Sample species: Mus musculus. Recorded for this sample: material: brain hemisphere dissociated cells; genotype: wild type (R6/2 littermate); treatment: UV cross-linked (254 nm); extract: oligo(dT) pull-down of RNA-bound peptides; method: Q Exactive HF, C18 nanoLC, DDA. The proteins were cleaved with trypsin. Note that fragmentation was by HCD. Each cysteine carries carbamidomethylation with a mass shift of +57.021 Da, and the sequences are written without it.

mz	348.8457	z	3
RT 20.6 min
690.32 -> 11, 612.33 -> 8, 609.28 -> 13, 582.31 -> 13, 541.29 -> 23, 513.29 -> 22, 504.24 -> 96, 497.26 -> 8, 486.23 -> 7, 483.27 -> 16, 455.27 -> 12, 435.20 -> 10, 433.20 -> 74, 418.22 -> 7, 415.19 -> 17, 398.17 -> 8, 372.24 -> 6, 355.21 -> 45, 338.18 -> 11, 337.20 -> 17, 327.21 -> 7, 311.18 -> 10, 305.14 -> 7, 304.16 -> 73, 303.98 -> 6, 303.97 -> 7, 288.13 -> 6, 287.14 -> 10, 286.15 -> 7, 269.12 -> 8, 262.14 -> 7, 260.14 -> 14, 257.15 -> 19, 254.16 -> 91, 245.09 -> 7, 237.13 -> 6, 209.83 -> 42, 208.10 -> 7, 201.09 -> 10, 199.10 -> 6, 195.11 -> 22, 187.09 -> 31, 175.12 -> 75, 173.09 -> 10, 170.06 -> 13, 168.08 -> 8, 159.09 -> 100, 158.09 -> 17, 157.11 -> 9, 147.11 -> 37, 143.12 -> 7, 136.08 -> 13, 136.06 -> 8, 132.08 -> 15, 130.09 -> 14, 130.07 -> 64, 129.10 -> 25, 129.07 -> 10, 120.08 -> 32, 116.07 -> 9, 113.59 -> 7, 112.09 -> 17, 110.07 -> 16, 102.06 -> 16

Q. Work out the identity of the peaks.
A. {"y1 +R": 175.12, "y2 +E": 304.16, "y3 +E": 433.20, "y4 +A": 504.24, "y5 +W": 690.32, "b2 +RP": 254.16, "b3 +T": 355.21, "b4 +W": 541.29, "b5 +A": 612.33, "y1-H2O": 157.11, "y1-NH3": 158.09, "y2-H2O": 286.15, "y2-NH3": 287.14, "y3-H2O": 415.19, "y3-H2O++": 208.10, "y4-H2O": 486.23, "b2-NH3": 237.13, "b3-H2O": 337.20, "b3-NH3": 338.18, "b4-H2O++": 262.14, "a3": 327.21, "a4": 513.29, "int. AE-CO": 173.09, "int. AE": 201.09, "int. TW-CO": 260.14, "int. TW": 288.13, "E immonium": 102.06, "R-NH3 immonium": 112.09, "W immonium": 159.09}

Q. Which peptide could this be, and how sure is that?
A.
1) RPTWAEER (confidence 0.99)

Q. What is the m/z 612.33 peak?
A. m/z 612.33 is identified as b5, representing the first 5 residues (RPTWA), charge 1+.

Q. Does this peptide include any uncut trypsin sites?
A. No, none.

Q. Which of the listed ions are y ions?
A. y1, y2, y3, y4 and y5.

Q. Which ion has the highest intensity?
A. The ion at m/z 159.09 is W immonium, corresponding to the immonium ion of tryptophan.